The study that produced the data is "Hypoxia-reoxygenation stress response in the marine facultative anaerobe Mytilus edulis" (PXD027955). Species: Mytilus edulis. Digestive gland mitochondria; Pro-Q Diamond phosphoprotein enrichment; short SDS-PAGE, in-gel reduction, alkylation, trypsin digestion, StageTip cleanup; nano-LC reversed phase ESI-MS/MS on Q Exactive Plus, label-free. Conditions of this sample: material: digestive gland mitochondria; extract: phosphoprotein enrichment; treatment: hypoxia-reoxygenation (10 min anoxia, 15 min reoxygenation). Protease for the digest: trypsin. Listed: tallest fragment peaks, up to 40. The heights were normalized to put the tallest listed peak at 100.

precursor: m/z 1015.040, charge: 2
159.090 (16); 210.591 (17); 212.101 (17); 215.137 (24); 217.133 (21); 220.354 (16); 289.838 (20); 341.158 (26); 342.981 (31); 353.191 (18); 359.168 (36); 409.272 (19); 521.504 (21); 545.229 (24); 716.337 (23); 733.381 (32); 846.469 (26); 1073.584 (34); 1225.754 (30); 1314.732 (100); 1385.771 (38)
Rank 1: NPFADVALQNLLNSNLSAK
Confidence in the match: probable, 90%
Modifications: none | Molecular formula: C89H145N25O29 | Bond coverage: 8 of 18 | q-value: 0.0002 | From protein: Armadillo repeat-containing protein 3 (MEDL_57363, A0A8S3UNT4) | Residues: 596-614 | Organism: Mytilus edulis | Neutral mass: 2028.065 Da | Order taken from the database: N1-P2, A4-D5, L8-Q9, N10-L11, N13-K19
Assigned peaks:
* 212.10 = b2
* 341.16 = b3-H2O
* 359.17 = b3
* 545.23 = b5
* 733.38 = y7
* 846.47 = y8
* 1073.58 = y10
* 1314.73 = y12
* 1385.77 = y13